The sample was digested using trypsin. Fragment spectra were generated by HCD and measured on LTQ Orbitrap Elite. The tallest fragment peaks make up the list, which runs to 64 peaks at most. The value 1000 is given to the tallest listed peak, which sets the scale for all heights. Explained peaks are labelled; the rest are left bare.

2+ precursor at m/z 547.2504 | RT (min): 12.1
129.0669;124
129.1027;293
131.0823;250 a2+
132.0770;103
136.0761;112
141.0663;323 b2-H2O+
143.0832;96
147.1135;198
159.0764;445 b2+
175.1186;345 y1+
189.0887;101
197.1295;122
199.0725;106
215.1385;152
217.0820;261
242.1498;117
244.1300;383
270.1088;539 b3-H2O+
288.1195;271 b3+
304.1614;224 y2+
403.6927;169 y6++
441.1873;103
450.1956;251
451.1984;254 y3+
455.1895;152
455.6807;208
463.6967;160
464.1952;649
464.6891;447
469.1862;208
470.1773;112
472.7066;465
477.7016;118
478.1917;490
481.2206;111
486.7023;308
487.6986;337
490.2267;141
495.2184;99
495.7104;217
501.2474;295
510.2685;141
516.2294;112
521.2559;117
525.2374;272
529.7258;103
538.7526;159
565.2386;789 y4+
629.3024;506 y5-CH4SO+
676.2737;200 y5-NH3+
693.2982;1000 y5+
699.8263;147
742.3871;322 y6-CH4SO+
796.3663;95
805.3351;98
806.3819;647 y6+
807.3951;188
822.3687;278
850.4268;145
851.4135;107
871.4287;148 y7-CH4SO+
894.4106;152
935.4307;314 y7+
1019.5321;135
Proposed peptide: ASELQNM[Oxidation]ER
Estimated probability: 0.99
PTMs: oxidation on M7
Molecular formula: C42H72N14O18S
Calculated mass: 1092.4870 Da
Share of listed intensity explained: 42%